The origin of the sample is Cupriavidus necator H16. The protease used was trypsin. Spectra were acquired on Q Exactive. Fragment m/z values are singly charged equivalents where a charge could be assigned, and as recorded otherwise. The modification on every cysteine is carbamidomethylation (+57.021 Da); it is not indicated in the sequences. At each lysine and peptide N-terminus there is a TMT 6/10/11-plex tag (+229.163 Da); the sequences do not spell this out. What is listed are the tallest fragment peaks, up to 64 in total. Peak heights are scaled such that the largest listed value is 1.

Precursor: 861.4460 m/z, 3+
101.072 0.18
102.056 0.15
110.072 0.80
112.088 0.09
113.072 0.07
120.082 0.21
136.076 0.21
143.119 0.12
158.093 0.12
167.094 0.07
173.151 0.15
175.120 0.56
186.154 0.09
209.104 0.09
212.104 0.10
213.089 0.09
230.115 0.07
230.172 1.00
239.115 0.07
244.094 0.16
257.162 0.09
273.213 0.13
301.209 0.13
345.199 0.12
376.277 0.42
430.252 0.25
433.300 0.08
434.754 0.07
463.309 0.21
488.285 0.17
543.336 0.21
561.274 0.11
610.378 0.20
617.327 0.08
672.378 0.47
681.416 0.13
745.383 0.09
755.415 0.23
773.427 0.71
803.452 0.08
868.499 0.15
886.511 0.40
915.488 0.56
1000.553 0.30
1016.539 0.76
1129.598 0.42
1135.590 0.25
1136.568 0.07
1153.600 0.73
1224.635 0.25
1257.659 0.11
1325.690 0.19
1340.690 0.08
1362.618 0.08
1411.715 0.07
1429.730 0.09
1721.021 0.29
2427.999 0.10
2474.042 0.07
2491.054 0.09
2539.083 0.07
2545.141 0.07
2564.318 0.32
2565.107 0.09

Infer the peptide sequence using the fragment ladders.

For the precursor at m/z 861.4460 in charge state 3+, the neutral mass is 2581.316 Da.

y series read C-terminus first; origin at water plus a proton (19.018):
y1 175.120: +156.102 = R
y ion 488.285: +313.165 = a gap that this step does not resolve
y ion 617.327: +129.042 = E
y ion 745.383: +128.056 = Q
y ion 915.488: +170.105 = a gap that could be A + V, or G + L/I
y ion 1016.539: +101.051 = T
y ion 1153.600: +137.061 = H
y ion 1224.635: +71.035 = A
y ion 1325.690: +101.055 = T
MH+ - last y ion: 1256.63 = a gap that this step does not resolve

b series, N-terminal end first, starting from the mass of a proton (1.007):
b1 301.209: +300.202 = A with the terminal +229.16
b2 430.252: +129.043 = E
b3 543.336: +113.084 = L/I
b4 672.378: +129.042 = E
b5 773.427: +101.049 = T
b6 886.511: +113.084 = L/I
b7 1000.553: +114.042 = N
b8 1129.598: +129.045 = E
b9 1257.659: +128.061 = Q
b11 1429.730: +172.071 = a gap that could be A + T

Result: AELETLNEQTAHT<gap 170.105>QE<gap 313.165>R, incomplete where a mass is shown. Read L as L or I.

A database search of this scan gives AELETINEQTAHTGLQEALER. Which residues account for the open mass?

170.105: GL, 170.106 by calculation
313.165: ALE, 313.164 by calculation
The whole peptide comes to 2581.319 Da, against 2581.316 measured.

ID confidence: 0.99
Ion assignments: imm. Q = 101.072, imm. E = 102.056, imm. H = 110.072, imm. R-NH3 = 112.088, y1-NH3 = 158.093, y1 = 175.120, internal AH = 209.104, internal QT-H2O = 212.104, internal QT = 230.115, tag ion = 230.172, internal HT = 239.115, internal NE = 244.094, a1 = 273.213, b1 = 301.209, b2 = 430.252, y4 = 488.285, b3 = 543.336, y5 = 617.327, b4 = 672.378, y6 = 745.383, b5-H2O = 755.415, b5 = 773.427, b6-H2O = 868.499, b6 = 886.511, y8 = 915.488, b7 = 1000.553, y9 = 1016.539, b8 = 1129.598, y10-H2O = 1135.590, y10-NH3 = 1136.568, y10 = 1153.600, y11 = 1224.635, b9 = 1257.659, y12 = 1325.690, b10-H2O = 1340.690, b11 = 1429.730